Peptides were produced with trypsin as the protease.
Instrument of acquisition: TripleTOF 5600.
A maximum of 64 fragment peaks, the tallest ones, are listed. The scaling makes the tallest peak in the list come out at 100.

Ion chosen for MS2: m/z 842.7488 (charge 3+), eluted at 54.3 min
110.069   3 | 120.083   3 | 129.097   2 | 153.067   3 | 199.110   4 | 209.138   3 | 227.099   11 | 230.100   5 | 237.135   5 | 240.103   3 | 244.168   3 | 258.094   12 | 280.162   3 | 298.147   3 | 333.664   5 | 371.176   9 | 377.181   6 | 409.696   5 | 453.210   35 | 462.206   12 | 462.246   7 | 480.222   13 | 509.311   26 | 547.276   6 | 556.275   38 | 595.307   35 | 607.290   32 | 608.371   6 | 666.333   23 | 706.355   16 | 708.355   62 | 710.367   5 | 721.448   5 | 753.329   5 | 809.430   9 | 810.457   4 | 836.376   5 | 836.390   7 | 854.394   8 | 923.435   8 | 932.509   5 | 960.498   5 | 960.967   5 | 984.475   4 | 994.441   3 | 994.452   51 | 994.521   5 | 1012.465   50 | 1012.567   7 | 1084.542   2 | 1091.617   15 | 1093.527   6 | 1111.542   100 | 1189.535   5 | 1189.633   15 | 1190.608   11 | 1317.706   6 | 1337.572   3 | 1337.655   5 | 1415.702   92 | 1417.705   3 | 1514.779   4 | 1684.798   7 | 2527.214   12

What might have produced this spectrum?
HVSSSPASTSAVPEPC[Carbamidomethyl]LIVPVS[Phospho]PK (prob. 99%)

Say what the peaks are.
{"110.069": "imm H", "209.138": "a_2", "237.135": "b_2", "244.168": "y_2", "258.094": "internal PC[Carbamidomethyl]", "298.147": "b_6 2+", "333.664": "b_7 2+", "371.176": "internal PC[Carbamidomethyl]L", "377.181": "b_8 2+", "462.206": "b_10-H2O 2+", "480.222": "b_5-H2O", "509.311": "y_5-H3PO4", "547.276": "b_12-H2O 2+", "556.275": "b_12 2+", "595.307": "y_10 2+", "607.290": "y_5", "608.371": "y_6-H3PO4", "666.333": "b_7", "706.355": "y_6", "708.355": "y_12 2+", "721.448": "y_7-H3PO4", "836.390": "b_9-H2O", "854.394": "b_9", "923.435": "b_10-H2O", "932.509": "y_8", "960.498": "b_19 2+", "984.475": "a_11", "994.452": "b_11-H2O", "1012.465": "b_11", "1091.617": "y_10-H3PO4", "1093.527": "b_12-H2O", "1111.542": "b_12", "1317.706": "y_12-H3PO4", "1337.655": "b_14", "1415.702": "y_12", "1514.779": "y_13"}

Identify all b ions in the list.
b2, b6, b7, b8, b9, b11, b12, b14 and b19.

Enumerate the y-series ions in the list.
y2, y5, y6, y8, y10, y12 and y13.

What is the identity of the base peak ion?
mz=1111.542; ion=b_12; description=the first 12 residues (HVSSSPASTSAV), charge 1+

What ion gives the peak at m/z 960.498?
What appears at m/z 960.498 is b_19 2+, namely the first 19 residues (HVSSSPASTSAVPEPCLIV), charge 2+.